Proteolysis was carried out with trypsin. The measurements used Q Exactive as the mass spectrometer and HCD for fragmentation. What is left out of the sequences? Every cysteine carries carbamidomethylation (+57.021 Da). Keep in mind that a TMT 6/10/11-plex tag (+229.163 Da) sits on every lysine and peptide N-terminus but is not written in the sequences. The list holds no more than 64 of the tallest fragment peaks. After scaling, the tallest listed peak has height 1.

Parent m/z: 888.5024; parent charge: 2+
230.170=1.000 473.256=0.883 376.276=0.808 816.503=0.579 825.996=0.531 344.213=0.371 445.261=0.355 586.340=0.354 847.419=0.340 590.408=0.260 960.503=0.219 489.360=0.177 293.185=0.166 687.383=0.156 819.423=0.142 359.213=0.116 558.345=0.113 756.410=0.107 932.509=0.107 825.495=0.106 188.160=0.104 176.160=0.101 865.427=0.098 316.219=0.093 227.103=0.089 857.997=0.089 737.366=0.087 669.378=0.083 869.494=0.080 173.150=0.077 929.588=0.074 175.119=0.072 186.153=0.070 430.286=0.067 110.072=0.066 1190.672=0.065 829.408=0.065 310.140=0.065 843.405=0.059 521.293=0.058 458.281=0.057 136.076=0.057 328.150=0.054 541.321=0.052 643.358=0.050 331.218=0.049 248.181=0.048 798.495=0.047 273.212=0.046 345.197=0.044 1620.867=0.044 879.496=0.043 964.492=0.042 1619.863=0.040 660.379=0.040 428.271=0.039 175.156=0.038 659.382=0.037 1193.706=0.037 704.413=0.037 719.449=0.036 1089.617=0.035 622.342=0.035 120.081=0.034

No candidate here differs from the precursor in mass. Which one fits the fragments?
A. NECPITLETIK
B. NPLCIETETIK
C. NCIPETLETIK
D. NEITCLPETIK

D, peptide NEITCLPETIK. Counting the matched b and y ions gives 6 for A, 5 for B, 5 for C and 14 for D.

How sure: 99%
Matched peaks: int(PE) at 227.103, tag ion at 230.170, int(PET-H2O) at 310.140, a1 at 316.219, int(PET) at 328.150, b1 at 344.213, y1 at 376.276, a2 at 445.261, b2 at 473.256, y2 at 489.360, a3 at 558.345, b3 at 586.340, y3 at 590.408, b4-H2O at 669.378, b4 at 687.383, y4 at 719.449, y5-H2O at 798.495, y5 at 816.503, a5 at 819.423, b5-H2O at 829.408, b5 at 847.419, p-H2O++ at 879.496, y6 at 929.588, a6 at 932.509, b6 at 960.503, y7 at 1089.617, y8 at 1190.672